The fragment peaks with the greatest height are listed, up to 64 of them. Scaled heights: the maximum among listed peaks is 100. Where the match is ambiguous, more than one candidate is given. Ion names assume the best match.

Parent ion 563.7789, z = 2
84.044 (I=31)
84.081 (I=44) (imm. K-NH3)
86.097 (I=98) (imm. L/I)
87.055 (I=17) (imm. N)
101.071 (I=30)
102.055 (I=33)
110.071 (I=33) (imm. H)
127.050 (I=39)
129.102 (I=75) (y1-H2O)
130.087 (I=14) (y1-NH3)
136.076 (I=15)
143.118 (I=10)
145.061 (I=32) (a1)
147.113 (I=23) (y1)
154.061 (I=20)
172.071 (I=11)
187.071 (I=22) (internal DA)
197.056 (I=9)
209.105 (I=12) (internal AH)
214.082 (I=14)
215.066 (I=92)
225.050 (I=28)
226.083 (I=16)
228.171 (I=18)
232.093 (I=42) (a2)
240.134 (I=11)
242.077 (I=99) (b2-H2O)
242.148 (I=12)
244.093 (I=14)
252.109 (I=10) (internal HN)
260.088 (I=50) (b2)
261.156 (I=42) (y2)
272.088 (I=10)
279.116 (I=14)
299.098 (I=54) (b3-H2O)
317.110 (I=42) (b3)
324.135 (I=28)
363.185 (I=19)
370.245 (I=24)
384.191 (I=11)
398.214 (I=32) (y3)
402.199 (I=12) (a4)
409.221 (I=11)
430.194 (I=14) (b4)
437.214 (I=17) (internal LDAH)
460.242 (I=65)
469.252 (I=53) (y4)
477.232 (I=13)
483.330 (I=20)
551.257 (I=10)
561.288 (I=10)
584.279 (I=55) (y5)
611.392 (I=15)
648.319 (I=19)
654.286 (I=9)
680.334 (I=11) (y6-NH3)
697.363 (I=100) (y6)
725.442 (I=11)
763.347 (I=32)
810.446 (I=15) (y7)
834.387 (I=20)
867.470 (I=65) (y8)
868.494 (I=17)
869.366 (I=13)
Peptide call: (cam)-DSGILDAHNK 0.60; or D(cam)SGILDAHNK 0.10
Localization is not certain.
Observed mass: 1125.543 Da

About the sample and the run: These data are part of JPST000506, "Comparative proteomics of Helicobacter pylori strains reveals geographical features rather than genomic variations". Experimental condition: organism: Helicobacter pylori. Protease used: trypsin.